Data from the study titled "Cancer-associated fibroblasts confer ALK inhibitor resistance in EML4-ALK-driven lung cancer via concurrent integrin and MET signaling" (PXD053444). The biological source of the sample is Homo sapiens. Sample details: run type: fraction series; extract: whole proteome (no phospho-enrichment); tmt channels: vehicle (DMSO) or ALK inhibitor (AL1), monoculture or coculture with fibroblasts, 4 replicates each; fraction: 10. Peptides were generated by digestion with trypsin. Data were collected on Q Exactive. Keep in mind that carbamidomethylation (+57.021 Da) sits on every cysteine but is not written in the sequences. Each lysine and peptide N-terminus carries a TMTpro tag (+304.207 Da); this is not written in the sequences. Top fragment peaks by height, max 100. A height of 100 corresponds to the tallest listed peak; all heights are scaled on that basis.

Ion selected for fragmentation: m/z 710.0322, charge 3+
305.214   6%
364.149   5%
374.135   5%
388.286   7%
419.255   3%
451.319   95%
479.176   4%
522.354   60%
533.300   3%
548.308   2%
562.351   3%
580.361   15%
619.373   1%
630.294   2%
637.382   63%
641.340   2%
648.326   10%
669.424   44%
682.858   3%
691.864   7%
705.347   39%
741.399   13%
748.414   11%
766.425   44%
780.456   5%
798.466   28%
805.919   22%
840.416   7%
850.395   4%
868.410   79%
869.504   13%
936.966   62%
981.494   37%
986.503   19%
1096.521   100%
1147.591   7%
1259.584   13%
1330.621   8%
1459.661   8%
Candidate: NNDGYIDYAEFAK
How sure: 99%
Modifications: only the fixed ones
Mass error: -1.0 ppm
Intensity explained: 67%
Cleavages seen: 12 of 12
Protein match: Multiple coagulation factor deficiency protein 2 (MCFD2, Q8NI22)
Species: Homo sapiens
Neutral mass: 2127.075 Da
Fragment matches: y1 at 451.32, y2 at 522.35, y3 at 669.42, y4 at 798.47, y5 at 869.50, y7 at 1147.59, b1 at 419.26, b2 at 533.30, b3 at 648.33, b4 at 705.35, b5 at 868.41, b6 at 981.49, b7 at 1096.52, b8 at 1259.58, b9 at 1330.62, b10 at 1459.66, y4-H2O at 780.46, b5-H2O at 850.40, a5 at 840.42, int. YAE at 364.15, int. DYAE at 479.18, whole tag at 305.21